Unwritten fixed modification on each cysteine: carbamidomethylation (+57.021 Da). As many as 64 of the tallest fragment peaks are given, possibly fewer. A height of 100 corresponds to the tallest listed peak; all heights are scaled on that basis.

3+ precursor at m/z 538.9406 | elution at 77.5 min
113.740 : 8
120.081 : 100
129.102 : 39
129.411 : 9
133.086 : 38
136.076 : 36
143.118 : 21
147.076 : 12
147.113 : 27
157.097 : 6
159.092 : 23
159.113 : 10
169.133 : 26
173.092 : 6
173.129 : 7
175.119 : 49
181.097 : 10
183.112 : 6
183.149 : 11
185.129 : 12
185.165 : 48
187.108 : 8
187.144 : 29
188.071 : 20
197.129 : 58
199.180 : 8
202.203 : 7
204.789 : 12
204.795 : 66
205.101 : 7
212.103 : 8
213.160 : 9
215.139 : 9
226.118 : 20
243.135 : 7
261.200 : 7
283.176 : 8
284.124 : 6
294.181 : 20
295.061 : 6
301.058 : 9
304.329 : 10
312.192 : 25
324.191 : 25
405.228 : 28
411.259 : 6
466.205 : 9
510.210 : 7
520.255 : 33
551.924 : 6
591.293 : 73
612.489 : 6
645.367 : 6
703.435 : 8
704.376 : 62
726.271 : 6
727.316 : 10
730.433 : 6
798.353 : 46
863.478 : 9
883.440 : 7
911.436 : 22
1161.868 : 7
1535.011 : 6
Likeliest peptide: AEQHFNALLADMVR (prob. 0.99)
Modifications: none
Molecular formula: C70H111N21O21S
Calculated monoisotopic mass: 1613.7984 Da
Mass error: +1.0 ppm
Peak identities: {"imm(F)": 120.081, "a2": 173.092, "y1": 175.119, "y3": 405.228, "b4": 466.205, "y4": 520.255, "y5": 591.293, "y6": 704.376, "b6": 727.316, "b7": 798.353, "a8": 883.440, "b8": 911.436}

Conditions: Digestion enzyme: trypsin. Instrument: Q Exactive.